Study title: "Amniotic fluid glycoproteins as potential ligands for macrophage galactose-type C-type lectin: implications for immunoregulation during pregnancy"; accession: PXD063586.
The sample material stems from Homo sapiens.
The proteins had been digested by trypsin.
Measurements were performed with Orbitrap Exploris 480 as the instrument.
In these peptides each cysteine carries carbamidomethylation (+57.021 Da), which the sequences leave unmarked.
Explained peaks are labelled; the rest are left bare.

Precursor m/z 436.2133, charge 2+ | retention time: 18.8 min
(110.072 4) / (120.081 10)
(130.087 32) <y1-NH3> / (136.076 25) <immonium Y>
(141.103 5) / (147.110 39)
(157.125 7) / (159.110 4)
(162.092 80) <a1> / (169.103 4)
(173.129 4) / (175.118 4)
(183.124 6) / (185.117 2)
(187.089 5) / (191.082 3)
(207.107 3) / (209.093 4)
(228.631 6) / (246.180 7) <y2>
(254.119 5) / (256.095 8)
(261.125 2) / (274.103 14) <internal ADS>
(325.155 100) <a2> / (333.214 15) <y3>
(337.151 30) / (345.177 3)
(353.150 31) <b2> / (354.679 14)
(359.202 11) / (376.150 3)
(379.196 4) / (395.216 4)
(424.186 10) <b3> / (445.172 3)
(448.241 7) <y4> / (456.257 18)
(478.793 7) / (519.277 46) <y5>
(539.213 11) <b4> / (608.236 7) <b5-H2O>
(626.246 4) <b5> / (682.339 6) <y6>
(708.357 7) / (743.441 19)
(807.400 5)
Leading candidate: [+26.0157]-YYADSVK
Posterior probability: 80%